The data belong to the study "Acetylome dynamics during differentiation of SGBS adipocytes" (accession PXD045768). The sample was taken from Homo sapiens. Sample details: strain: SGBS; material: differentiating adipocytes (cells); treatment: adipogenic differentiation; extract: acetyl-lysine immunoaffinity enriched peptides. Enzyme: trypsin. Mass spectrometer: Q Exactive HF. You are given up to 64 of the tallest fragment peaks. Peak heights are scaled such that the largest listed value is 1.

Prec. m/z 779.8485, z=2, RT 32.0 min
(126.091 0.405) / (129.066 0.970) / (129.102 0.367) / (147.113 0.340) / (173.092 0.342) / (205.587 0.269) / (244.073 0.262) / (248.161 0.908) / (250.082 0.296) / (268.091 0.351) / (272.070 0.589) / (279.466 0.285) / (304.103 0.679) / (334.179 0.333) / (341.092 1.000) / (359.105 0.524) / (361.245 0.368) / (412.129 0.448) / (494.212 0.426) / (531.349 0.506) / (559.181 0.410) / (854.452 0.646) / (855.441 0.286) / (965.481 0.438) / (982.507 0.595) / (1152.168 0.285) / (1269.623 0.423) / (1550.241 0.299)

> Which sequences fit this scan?
EC(cam)SAEQC(cam)YK(ac)ITK
Match confidence: 99%

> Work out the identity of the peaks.
  248.161 y2
  854.452 y6
  982.507 y7
  272.070 b2-H2O
  359.105 b3-H2O
  531.349 y4
  965.481 y7-NH3
  494.212 C(cam)YK(ac) internal
  1269.623 y10
  559.181 b5-H2O
  126.091 immonium K(ac)-NH3
  361.245 y3
  129.102 y1-H2O
  147.113 y1
  334.179 YK(ac) internal

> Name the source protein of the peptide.
NADP-dependent malic enzyme (ME1, P48163), residues 414 to 425.

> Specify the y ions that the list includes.
y1, y2, y3, y4, y6, y7 and y10.

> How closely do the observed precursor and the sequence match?
A theoretical m/z of 779.8474 puts the error at +1.4 ppm.